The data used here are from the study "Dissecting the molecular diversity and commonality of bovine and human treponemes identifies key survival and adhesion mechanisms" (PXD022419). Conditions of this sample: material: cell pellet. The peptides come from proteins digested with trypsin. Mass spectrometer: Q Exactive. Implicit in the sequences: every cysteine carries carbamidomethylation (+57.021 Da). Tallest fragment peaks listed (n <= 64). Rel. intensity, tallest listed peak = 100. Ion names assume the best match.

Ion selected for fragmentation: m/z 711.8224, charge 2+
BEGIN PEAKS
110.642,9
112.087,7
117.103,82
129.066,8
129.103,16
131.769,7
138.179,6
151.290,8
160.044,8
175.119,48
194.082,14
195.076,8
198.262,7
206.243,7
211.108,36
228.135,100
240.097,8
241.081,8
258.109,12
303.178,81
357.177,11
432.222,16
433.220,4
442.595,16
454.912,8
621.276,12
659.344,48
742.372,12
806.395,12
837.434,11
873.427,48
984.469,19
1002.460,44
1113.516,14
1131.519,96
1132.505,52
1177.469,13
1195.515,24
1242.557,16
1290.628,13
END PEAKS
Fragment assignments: 175.119 (y1 +R), 303.178 (y2 +Q), 432.222 (y3 +E), 659.344 (y5 +NL), 806.395 (y6 +M(+15.99)), 1195.515 (y9 +EEM), 228.135 (b2 +VQ), 357.177 (b3 +E), 873.427 (y7-64), 1131.519 (y9-64), 211.108 (b2-17), 112.087 (Imm-R-17)
Best hit: VQEEMM(+15.99)NLEQR - highly likely; else VQEEM(+15.99)MNLEQR - less likely
Same sequence; the site is what is uncertain.
Modifications: oxidation on M6 | Elemental formula: C56H95N17O22S2 | Theoretical neutral mass: 1421.6279 Da | Precursor mass error: +1.6 ppm | Matched intensity: 55% | Cleavages seen: 7 of 10 | Measured neutral mass: 1421.630 Da